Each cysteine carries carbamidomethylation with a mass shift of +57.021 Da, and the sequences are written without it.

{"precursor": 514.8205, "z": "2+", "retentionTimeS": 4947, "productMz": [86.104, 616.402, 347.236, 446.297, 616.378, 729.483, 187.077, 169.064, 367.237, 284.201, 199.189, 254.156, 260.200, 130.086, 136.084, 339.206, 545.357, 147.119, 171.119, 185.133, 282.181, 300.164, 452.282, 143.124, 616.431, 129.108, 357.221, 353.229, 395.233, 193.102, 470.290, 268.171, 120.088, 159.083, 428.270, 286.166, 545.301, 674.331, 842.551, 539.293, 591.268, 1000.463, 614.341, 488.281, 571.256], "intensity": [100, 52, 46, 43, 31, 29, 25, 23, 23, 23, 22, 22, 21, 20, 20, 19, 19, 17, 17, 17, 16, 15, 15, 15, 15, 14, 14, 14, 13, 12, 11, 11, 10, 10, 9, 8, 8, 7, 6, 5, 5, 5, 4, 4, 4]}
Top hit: EGLIAVVSLK
Conf.: near certain, 99%
Modifications: none
Formula: C47H85N11O14
Calculated monoisotopic mass: 1027.6277 Da
Error: -1.3 ppm
Share of listed intensity explained: 41%
Bonds covered: 7 of 9
From protein: DNA gyrase subunit B (gyrB, P55992)
Protein positions: 315-324
Observed mass: 1027.626 Da
Residues the ladder does not order: E1-G2, L9-K10
Annotated peaks:
ion	m/z
y1-17	130.086
b2-18	169.064
b2	187.077
y2	260.200
internal-GLI	284.201
b3	300.164
y3	347.236
b4-18	395.233
y4-18	428.270
y4	446.297
y5	545.357
y6	616.402
y7	729.483
y8	842.551

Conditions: The sample: organism: Helicobacter pylori. The proteins had been digested by trypsin.